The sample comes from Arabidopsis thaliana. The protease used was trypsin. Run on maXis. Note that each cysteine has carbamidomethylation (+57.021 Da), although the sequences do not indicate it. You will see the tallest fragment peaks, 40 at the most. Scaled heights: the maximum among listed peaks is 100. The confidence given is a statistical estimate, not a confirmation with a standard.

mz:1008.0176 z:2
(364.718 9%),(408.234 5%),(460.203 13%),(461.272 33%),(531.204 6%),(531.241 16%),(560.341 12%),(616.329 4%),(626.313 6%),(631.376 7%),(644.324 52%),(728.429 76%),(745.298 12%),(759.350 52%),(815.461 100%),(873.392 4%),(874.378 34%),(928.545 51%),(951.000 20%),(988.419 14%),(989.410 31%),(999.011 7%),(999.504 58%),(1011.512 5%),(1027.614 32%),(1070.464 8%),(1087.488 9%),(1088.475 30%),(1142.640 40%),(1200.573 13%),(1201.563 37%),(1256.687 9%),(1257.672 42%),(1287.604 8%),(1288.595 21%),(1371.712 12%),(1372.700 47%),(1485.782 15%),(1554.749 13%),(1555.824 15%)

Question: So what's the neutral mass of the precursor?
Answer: 2014.021 Da, obtained as 2 × (m/z − 1.00728).

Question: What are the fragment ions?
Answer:
461.272,y5
560.341,y6
631.376,y7
728.429,y8
815.461,y9
928.545,y10
1027.614,y11
1142.640,y12
1256.687,y13
1371.712,y14
1555.824,y16
460.203,b4
531.241,b5
644.324,b6
759.350,b7
873.392,b8
988.419,b9
1087.488,b10
1200.573,b11
1287.604,b12
1554.749,b15
626.313,b6-H2O
1070.464,b10-NH3
616.329,a6
999.011,parent-H2O++
999.504,parent-NH3++

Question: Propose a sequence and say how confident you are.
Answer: DKSEAIDNDVISPAVGSGIK
Conf.: 99%
Other possibilities: none

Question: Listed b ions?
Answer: b4, b5, b6, b7, b8, b9, b10, b11, b12 and b15.

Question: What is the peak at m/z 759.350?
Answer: For m/z 759.350, the assignment is b7: the first 7 residues (DKSEAID), charge 1+.